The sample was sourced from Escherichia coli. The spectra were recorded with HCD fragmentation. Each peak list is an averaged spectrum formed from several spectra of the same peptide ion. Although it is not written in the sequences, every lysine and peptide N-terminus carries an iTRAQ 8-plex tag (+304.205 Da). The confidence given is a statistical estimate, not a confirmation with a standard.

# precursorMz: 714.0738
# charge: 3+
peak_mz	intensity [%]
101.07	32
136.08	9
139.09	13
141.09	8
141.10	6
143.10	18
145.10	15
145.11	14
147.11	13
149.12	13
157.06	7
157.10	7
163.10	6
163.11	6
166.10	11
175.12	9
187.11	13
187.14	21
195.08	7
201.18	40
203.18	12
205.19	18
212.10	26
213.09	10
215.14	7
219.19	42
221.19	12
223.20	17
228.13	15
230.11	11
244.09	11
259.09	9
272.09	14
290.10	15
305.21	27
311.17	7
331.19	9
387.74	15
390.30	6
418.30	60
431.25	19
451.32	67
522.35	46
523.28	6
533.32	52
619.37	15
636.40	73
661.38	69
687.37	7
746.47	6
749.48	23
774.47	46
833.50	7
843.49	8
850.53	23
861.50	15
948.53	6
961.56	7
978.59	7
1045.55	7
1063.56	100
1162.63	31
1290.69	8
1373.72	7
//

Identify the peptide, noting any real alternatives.
1. IDQLSSDVQTLNAK (0.99)

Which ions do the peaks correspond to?
imm. Q = 101.07, int(TL-CO) = 187.14, int(QT-H2O) = 212.10, int(TL) = 215.14, int(VQ) = 228.13, int(QT) = 230.11, int(DQ) = 244.09, int(SSD-H2O) = 272.09, int(SSD) = 290.10, whole tag = 305.21, a1 = 390.30, b1 = 418.30, y1 = 451.32, y2 = 522.35, b2 = 533.32, y3-NH3 = 619.37, y3 = 636.40, b3 = 661.38, a4 = 746.47, y4 = 749.48, b4 = 774.47, y5-NH3 = 833.50, b5-H2O = 843.49, y5 = 850.53, b5 = 861.50, b6 = 948.53, y6-NH3 = 961.56, y6 = 978.59, b7-H2O = 1045.55, b7 = 1063.56, b8 = 1162.63, b9 = 1290.69, b10-H2O = 1373.72

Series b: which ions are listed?
b1, b2, b3, b4, b5, b6, b7, b8 and b9.

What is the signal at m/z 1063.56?
Assignment for m/z 1063.56: b7, i.e. the first 7 residues (IDQLSSD), charge 1+.